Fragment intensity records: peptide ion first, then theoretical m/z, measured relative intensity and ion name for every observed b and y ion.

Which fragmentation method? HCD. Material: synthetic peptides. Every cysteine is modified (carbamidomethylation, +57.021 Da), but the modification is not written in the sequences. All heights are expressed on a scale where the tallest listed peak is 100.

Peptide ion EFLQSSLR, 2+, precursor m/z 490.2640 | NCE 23
[850.478] 1 (y7+)
[703.410] 41 (y6+)
[590.326] 68 (y5+)
[518.261] 2 (b4+)
[462.267] 100 (y4+)
[425.743] 5 (y7++)
[390.202] 5 (b3+)
[375.235] 20 (y3+)
[352.208] 31 (y6++)
[295.666] 14 (y5++)
[288.203] 6 (y2+)
[277.118] 25 (b2+)
[175.119] 7 (y1+)

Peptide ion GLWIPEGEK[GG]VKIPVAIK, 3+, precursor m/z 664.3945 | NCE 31
[911.035] 2 (y15++)
[867.603] 1 (y8+)
[817.996] 12 (y14++)
[768.534] 2 (y7+)
[761.454] 100 (y13++)
[712.927] 3 (y12++)
[648.406] 7 (y11++)
[640.439] 1 (y6+)
[527.355] 5 (y5+)
[470.276] 2 (b4+)
[357.192] 23 (b3+)
[331.234] 2 (y3+)
[260.197] 2 (y2+)
[171.113] 2 (b2+)
[147.113] 3 (y1+)

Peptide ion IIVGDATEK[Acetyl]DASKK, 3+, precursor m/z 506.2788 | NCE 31
[1191.585] 18 (y11+)
[1134.564] 6 (y10+)
[1019.537] 9 (y9+)
[948.500] 24 (y8+)
[847.452] 18 (y7+)
[718.409] 16 (y6+)
[702.372] 13 (y13++)
[645.830] 100 (y12++)
[596.296] 50 (y11++)
[567.786] 13 (y10++)
[548.304] 9 (y5+)
[510.272] 16 (y9++)
[474.753] 8 (y8++)
[433.277] 8 (y4+)
[424.230] 1 (y7++)
[362.240] 5 (y3+)
[359.708] 1 (y6++)
[275.208] 4 (y2+)
[227.175] 22 (b2+)
[147.113] 7 (y1+)

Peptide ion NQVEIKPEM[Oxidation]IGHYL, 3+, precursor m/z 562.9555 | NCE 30
[1103.555] 9 (y9+)
[975.460] 67 (y8+)
[878.408] 4 (y7+)
[778.382] 9 (b13++)
[749.365] 5 (y6+)
[722.879] 66 (y12++)
[673.345] 69 (y11++)
[608.823] 29 (y10++)
[602.330] 9 (y5+)
[552.281] 55 (y9++)
[543.268] 9 (b9++)
[489.246] 20 (y4+)
[488.234] 21 (y8++)
[432.224] 10 (y3+)
[342.177] 18 (b3+)
[295.165] 29 (y2+)
[243.109] 100 (b2+)
[132.102] 11 (y1+)

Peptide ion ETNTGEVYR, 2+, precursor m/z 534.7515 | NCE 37
[939.453] 6 (y8+)
[838.405] 44 (y7+)
[724.362] 51 (y6+)
[623.315] 100 (y5+)
[566.293] 21 (y4+)
[437.251] 41 (y3+)
[338.182] 34 (y2+)
[231.098] 8 (b2+)
[175.119] 81 (y1+)

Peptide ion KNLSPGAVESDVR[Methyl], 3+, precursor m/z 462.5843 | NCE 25
[896.484] 2 (b9+)
[846.432] 3 (y8+)
[789.410] 2 (y7+)
[767.441] 22 (b8+)
[718.373] 15 (y6+)
[668.373] 100 (b7+)
[629.325] 2 (y12++)
[619.305] 96 (y5+)
[597.336] 34 (b6+)
[490.262] 52 (y4+)
[472.246] 4 (y9++)
[443.261] 6 (b4+)
[403.230] 12 (y3+)
[384.224] 3 (b8++)
[359.690] 7 (y6++)
[356.229] 4 (b3+)
[334.690] 8 (b7++)
[299.171] 4 (b6++)
[288.203] 48 (y2+)
[245.635] 2 (y4++)
[189.135] 12 (y1+)

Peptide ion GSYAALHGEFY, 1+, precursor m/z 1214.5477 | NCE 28
[1070.494] 4 (y9+)
[1033.474] 43 (b10+)
[907.431] 9 (y8+)
[886.405] 57 (b9+)
[836.394] 14 (y7+)
[765.357] 24 (y6+)
[757.363] 27 (b8+)
[700.341] 68 (b7+)
[652.273] 100 (y5+)
[563.282] 13 (b6+)
[450.198] 20 (b5+)
[379.161] 4 (b4+)
[329.150] 3 (y2+)
[308.124] 2 (b3+)

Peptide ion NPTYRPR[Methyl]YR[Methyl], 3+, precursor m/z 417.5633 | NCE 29
[568.820] 100 (y8++)
[520.293] 100 (y7++)
[469.770] 50 (y6++)
[352.198] 10 (y2+)
[310.187] 90 (y4++)
[212.103] 20 (b2+)
[189.135] 35 (y1+)

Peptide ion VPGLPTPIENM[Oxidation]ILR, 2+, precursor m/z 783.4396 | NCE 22
[1391.760] 1 (b13+)
[1369.751] 6 (y12+)
[1199.645] 98 (y10+)
[1102.593] 4 (y9+)
[1001.545] 17 (y8+)
[904.514] 3 (b9+)
[791.408] 3 (y6+)
[733.905] 57 (y13++)
[685.379] 7 (y12++)
[662.365] 3 (y5+)
[656.868] 5 (y11++)
[600.326] 45 (y10++)
[565.334] 14 (b6+)
[501.276] 10 (y8++)
[464.287] 3 (b5+)
[367.234] 100 (b4+)
[288.203] 1 (y2+)
[254.150] 10 (b3+)
[197.128] 7 (b2+)
[175.119] 4 (y1+)

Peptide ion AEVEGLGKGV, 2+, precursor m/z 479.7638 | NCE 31
[887.483] 3 (y9+)
[841.441] 2 (b9+)
[758.441] 42 (y8+)
[659.372] 46 (y7+)
[530.330] 50 (y6+)
[473.308] 8 (y5+)
[429.198] 2 (b4+)
[379.724] 4 (y8++)
[360.224] 27 (y4+)
[303.203] 8 (y3+)
[300.155] 14 (b3+)
[201.087] 100 (b2+)
[175.108] 4 (y2+)
[118.086] 1 (y1+)

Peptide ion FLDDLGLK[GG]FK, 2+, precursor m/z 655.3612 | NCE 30
[1162.647] 10 (y9+)
[1049.563] 100 (y8+)
[934.536] 23 (y7+)
[819.509] 22 (y6+)
[706.425] 67 (y5+)
[649.403] 13 (y4+)
[604.298] 5 (b5+)
[581.827] 6 (y9++)
[536.319] 23 (y3+)
[491.214] 24 (b4+)
[376.187] 13 (b3+)
[294.181] 17 (y2+)
[261.160] 32 (b2+)
[147.113] 9 (y1+)

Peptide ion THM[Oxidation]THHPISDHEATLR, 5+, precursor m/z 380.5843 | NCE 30
[928.448] 9 (y8+)
[841.416] 2 (y7+)
[761.315] 7 (b6+)
[726.389] 11 (y6+)
[655.788] 2 (b11++)
[624.256] 24 (b5+)
[589.330] 60 (y5+)
[587.259] 31 (b10++)
[569.796] 20 (y10++)
[521.270] 33 (y9++)
[487.197] 9 (b4+)
[471.573] 4 (y12+++)
[464.728] 93 (y8++)
[460.288] 100 (y4+)
[437.528] 7 (b11+++)
[425.886] 4 (y11+++)
[421.212] 16 (y7++)
[389.251] 69 (y3+)
[386.149] 11 (b3+)
[381.161] 22 (b6++)
[380.200] 42 (y10+++)
[363.698] 56 (y6++)
[288.203] 31 (y2+)
[254.443] 4 (b6+++)
[239.114] 38 (b2+)
[195.129] 4 (y3++)
[175.119] 42 (y1+)

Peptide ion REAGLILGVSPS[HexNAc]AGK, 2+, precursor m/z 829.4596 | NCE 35
[996.584] 100 (b10+)
[909.552] 70 (b9+)
[810.483] 48 (b8+)
[753.462] 41 (b7+)
[640.378] 41 (b6+)
[527.294] 15 (b5+)
[498.795] 14 (b10++)
[455.279] 8 (b9++)
[405.745] 13 (b8++)
[377.235] 5 (b7++)
[286.151] 3 (b2+)
[275.171] 50 (y3+)
[204.134] 65 (y2+)
[147.113] 20 (y1+)